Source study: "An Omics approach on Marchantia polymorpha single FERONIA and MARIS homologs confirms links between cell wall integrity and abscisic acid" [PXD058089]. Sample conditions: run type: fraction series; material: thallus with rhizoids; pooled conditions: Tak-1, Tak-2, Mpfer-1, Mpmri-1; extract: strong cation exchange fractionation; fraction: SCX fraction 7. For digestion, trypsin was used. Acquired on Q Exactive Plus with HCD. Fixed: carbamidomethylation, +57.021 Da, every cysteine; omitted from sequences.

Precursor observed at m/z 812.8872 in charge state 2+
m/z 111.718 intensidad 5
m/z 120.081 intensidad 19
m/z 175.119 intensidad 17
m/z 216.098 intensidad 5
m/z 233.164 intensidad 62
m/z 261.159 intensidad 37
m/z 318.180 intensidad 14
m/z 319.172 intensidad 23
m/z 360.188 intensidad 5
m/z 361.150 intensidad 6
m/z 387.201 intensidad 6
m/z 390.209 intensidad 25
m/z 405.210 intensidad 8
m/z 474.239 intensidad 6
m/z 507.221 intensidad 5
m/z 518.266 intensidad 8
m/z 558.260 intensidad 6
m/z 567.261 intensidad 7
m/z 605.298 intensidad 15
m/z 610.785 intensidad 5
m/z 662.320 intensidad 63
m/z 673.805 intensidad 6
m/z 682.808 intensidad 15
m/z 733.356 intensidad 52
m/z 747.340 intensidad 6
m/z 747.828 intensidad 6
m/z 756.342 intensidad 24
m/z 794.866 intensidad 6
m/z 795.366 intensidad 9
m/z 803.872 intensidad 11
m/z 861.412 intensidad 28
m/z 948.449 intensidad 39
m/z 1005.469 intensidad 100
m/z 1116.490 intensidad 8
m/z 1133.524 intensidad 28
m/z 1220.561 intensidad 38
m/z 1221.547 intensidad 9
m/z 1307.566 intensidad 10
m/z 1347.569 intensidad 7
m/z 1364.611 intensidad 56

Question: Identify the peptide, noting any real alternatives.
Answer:
1) IFGSSQGSQAGSQAGSR [0.99]

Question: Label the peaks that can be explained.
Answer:
y11	1005.469
y7	662.320
a2	233.164
y15	1364.611
y8	733.356
y10	948.449
y13	1220.561
b2	261.159
y12	1133.524
y9	861.412
y4	390.209
y16++	756.342
y3	319.172
Imm-F	120.081
y1	175.119
y15++	682.808
y6	605.298
b3	318.180
precursor-H2O++	803.872
b4	405.210
y12-NH3	1116.490
y5	518.266
y12++	567.261
y15-NH3	1347.569
y15-H2O++	673.805
y16-NH3++	747.828
y12-H2O++	558.260
b5-H2O	474.239
b4-H2O	387.201
int(SQ)	216.098
y13++	610.785

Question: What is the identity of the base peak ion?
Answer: The m/z 1005.469 peak is y11, meaning the last 11 residues (GSQAGSQAGSR), charge 1+.

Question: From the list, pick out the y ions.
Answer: y1, y3, y4, y5, y6, y7, y8, y9, y10, y11, y12, y13, y15 and y16.

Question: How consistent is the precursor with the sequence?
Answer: m/z (calc) = 812.8873; error = -0.2 ppm.

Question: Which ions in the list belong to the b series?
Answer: b2, b3 and b4.